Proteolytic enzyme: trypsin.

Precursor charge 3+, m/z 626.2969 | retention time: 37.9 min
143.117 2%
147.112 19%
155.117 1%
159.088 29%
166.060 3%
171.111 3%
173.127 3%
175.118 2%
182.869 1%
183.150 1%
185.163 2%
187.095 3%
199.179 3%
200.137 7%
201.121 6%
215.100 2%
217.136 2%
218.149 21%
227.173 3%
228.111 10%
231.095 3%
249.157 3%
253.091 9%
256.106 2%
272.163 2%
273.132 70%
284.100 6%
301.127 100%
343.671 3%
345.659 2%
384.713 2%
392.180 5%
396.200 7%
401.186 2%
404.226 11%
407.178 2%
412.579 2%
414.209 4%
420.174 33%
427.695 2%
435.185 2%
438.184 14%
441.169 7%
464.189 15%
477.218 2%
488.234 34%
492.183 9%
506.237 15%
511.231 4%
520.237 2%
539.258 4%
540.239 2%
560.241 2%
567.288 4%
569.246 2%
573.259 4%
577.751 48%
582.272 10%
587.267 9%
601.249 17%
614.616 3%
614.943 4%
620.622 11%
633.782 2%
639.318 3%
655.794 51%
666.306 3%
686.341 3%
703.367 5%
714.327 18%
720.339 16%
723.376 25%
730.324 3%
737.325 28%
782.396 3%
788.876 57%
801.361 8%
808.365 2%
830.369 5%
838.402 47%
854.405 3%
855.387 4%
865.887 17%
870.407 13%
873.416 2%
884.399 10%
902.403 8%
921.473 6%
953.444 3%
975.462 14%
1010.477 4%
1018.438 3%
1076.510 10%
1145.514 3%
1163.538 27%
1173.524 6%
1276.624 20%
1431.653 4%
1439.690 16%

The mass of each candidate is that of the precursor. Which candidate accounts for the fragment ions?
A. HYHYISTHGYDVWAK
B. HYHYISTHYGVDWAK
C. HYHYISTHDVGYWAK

HYHYISTHDVGYWAK, listed as C.

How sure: confident, 99%
Assignments: {"147.112": "y1+", "159.088": "W immonium", "200.137": "y2-H2O+", "201.121": "y2-NH3+", "215.100": "internal-DV", "218.149": "y2+", "253.091": "internal-HD", "273.132": "a2+", "301.127": "b2+", "392.180": "b6-H2O++", "401.186": "b6++", "404.226": "y3+", "414.209": "internal-HYI", "420.174": "b3-H2O+", "435.185": "internal-DVGY", "438.184": "b3+", "441.169": "internal-STHD", "464.189": "internal-YHY", "488.234": "y8++", "506.237": "internal-VGYW", "511.231": "b8-H2O++", "520.237": "b8++", "567.288": "y4+", "577.751": "b9++", "582.272": "y10++", "601.249": "b4+", "620.622": "precursor-NH3+++", "655.794": "b11++", "714.327": "b5+", "720.339": "y12++", "723.376": "y6+", "737.325": "b12++", "788.876": "y13++", "801.361": "b6+", "830.369": "b13++", "838.402": "y7+", "865.887": "b14++", "870.407": "y14++", "884.399": "b7-H2O+", "902.403": "b7+", "975.462": "y8+", "1076.510": "y9+", "1163.538": "y10+", "1276.624": "y11+", "1439.690": "y12+"}